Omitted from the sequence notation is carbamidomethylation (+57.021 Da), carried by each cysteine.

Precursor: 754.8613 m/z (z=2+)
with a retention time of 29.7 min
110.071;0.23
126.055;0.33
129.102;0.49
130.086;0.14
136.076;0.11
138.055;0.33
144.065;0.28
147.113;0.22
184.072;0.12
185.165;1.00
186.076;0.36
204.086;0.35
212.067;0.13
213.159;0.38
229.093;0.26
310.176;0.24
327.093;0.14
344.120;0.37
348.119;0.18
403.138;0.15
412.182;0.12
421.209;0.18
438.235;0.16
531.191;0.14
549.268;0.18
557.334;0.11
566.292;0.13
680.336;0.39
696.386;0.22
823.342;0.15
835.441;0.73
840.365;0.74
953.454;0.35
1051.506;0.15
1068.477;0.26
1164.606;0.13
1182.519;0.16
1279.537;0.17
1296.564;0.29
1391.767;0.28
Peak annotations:
ion	m/z
y1 +K	147.11
y2 +Y	310.18
y3 +Q	438.24
y4 +Q	566.29
y5 +N	680.34
y6 +C	840.37
y7 +I	953.45
y8 +D	1068.48
y9 +N	1182.52
y10 +N	1296.56
b2 +IV	213.16
y1-H2O	129.10
y1-NH3	130.09
y3-NH3	421.21
y4-NH3	549.27
y6-NH3	823.34
y10-NH3	1279.54
a2	185.17
internal NN	229.09
internal NND	344.12
internal CNQ	403.14
immonium Y	136.08
Suggested sequence: IVNNDICNQQYK
Match confidence: 99%
Modifications: only the fixed ones; Explained intensity: 60%; Bond coverage: 10 of 11; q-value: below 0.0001; Precursor neutral mass: 1507.708 Da; Residues whose order the peaks leave open: I1-V2

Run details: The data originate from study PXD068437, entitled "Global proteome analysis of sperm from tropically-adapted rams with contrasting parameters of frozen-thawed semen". Taxon: Ovis aries. Sample details: strain: hair sheep. Digestion protease: trypsin. Measurements were performed with Q Exactive Plus as the instrument.